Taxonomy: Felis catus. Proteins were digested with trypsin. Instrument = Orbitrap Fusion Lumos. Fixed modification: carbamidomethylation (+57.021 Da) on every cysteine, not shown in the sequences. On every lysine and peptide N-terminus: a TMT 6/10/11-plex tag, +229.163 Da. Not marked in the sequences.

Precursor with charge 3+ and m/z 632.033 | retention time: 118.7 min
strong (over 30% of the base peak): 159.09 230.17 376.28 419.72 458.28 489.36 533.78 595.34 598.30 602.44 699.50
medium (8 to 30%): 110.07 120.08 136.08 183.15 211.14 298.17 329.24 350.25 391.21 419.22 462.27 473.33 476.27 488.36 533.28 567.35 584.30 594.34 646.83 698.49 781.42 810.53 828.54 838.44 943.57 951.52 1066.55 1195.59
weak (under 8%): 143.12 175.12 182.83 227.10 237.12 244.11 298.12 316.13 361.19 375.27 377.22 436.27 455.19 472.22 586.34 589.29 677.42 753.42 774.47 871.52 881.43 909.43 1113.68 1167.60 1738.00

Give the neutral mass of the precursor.
The m/z less the proton mass (1.00728), all multiplied by 3, is 1893.077 Da.

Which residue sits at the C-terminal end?
The residue is lysine (K).

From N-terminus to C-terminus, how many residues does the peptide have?
12 residues.

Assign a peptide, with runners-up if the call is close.
VEHWGLDEPLLK
Posterior probability: 0.99

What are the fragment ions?
595.34  b3+
699.50  y4+
533.78  b7++
419.72  b5++
489.36  y2+
159.09  imm(W)
376.28  y1+
458.28  b2+
602.44  y3+
230.17  whole tag
598.30  b8++
1066.55  b7+
567.35  a3+
183.15  PL-CO internal
943.57  y6+
810.53  y5-H2O+
476.27  b6++
1195.59  b8+
298.17  b3++
350.25  y4++
646.83  b9++
391.21  b4++
828.54  y5+
110.07  imm(H)
781.42  b4+
838.44  b5+
951.52  b6+
329.24  b1+
211.14  PL internal
753.42  a4+
1113.68  y8+
589.29  b8-H2O++
244.11  WG internal
1167.60  a8+
227.10  EP internal
472.22  WGLD internal

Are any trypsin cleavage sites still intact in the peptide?
The peptide contains none.

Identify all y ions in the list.
y1, y2, y3, y4, y5, y6 and y8.

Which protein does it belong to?
Ig-like domain-containing protein (HLA-DRA, A0ABI7Z7U1), residues 190 to 201 (not unique: other genes encoding it, 2).

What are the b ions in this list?
b1, b2, b3, b4, b5, b6, b7, b8 and b9.